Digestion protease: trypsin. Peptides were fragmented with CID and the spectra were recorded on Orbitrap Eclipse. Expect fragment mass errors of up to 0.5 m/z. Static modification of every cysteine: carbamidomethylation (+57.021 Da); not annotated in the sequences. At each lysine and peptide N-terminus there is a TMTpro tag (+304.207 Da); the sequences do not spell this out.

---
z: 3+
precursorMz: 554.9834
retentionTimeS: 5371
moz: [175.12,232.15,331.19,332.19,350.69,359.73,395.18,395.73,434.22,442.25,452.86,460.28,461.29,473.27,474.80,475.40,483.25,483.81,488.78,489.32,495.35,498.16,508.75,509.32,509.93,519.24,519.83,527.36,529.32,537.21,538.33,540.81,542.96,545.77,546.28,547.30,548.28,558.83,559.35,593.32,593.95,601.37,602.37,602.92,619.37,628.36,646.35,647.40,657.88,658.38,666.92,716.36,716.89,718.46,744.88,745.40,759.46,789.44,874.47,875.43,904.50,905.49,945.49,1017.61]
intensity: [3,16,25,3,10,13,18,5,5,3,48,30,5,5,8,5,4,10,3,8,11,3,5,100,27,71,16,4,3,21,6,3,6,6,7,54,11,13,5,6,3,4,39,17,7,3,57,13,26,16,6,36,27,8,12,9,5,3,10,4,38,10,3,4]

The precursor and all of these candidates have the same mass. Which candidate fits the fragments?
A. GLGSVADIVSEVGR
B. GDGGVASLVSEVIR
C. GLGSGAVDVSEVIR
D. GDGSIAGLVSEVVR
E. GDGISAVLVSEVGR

GLGSVADIVSEVGR, option A. The b and y ion matches total 16 for A, 4 for B, 4 for C, 2 for D and 12 for E.

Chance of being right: 99%
Fragment annotation:
| m/z | ion |
|---|---|
| 509.32 | b8++ |
| 646.35 | y6 |
| 547.30 | y5 |
| 452.86 | b7++ |
| 602.37 | b10++ |
| 904.50 | b7 |
| 716.36 | b12++ |
| 460.28 | y4 |
| 657.88 | b11-H2O++ |
| 331.19 | y3 |
| 232.15 | y2 |
| 359.73 | b5++ |
| 558.83 | b9++ |
| 647.40 | y6 isotope |
| 744.88 | b13++ |
| 548.28 | y5 isotope |
| 905.49 | b7 isotope |
| 874.47 | y8 |
| 718.46 | b5 |
| 619.37 | b4 |
| 666.92 | b11++ |
| 593.32 | b10-H2O++ |
| 759.46 | y7 |
| 475.40 | b2 |
| 461.29 | y4 isotope |
| 473.27 | y9++ |
| 601.37 | b4-H2O |
| 875.43 | y8 isotope |
| 1017.61 | b8 |
| 789.44 | b6 |
| 175.12 | y1 |
| 442.25 | y4-H2O |
| 945.49 | y9 |
| 628.36 | y6-H2O |
| 529.32 | y5-H2O |